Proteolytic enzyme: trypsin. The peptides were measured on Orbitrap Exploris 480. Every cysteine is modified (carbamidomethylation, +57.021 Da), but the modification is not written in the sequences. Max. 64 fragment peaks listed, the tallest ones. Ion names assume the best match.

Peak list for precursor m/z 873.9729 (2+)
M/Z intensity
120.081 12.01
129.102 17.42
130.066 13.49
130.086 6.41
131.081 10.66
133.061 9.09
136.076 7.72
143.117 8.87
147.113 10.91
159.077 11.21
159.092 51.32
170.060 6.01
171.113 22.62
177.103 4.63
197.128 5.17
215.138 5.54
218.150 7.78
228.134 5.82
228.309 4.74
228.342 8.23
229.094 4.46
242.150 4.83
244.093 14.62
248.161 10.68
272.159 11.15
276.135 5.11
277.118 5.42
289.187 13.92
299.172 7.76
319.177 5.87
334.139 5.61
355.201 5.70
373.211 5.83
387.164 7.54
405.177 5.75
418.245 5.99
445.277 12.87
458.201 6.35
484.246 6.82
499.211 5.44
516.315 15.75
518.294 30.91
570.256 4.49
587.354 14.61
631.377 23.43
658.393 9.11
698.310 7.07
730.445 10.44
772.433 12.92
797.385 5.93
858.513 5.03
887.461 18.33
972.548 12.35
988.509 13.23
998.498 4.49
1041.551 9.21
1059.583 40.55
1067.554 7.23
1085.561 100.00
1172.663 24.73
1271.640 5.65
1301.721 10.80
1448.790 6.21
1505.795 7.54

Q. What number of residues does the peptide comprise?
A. 17 amino acid residues.

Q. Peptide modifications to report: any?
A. None.

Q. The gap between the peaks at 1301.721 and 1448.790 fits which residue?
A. They sit 147.069 apart, and that matches phenylalanine (F) (residue mass 147.068).

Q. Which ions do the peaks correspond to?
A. y1 at 147.11, y2 at 248.16, y5 at 518.29, y6 at 631.38, y7 at 730.45, y8 at 858.51, y9 at 972.55, y10 at 1059.58, y11 at 1172.66, y12 at 1301.72, y13 at 1448.79, y14 at 1505.80, b2 at 171.11, b3 at 242.15, b4 at 299.17, y1-H2O at 129.10, y1-NH3 at 130.09, a2 at 143.12, int AGF at 276.14, int GFE at 334.14, int AGFE at 405.18, immonium F at 120.08

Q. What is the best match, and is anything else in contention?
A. VAAGFELSNQVIGNVTK (prob. 0.99)